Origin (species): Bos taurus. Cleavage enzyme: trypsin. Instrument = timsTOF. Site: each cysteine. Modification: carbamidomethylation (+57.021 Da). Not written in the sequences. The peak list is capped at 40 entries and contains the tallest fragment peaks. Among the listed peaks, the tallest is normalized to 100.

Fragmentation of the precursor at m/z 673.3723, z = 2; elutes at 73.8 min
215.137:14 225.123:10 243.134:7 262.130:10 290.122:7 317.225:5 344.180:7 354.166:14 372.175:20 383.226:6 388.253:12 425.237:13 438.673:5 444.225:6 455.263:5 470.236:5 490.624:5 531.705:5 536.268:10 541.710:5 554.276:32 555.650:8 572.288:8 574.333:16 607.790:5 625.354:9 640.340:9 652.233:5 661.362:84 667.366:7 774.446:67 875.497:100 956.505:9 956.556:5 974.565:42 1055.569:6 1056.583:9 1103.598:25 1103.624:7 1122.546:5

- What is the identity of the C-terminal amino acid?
  Lysine (K).

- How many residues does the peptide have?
  The peptide is 12 residues long.

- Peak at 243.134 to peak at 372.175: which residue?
  The two peaks differ by 129.041; this matches glutamate (E), residue mass 129.043.

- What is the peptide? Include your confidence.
  1. ELEVTISWAVAK [0.99]

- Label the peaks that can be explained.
  a2 215.137, b2-H2O 225.123, b2 243.134, a3 344.180, b3-H2O 354.166, b3 372.175, y4 388.253, int SWAV 444.225, b5-H2O 554.276, b5 572.288, y5 574.333, y6 661.362, b6-H2O 667.366, y7 774.446, y8 875.497, y9-H2O 956.556, y9 974.565, y10 1103.598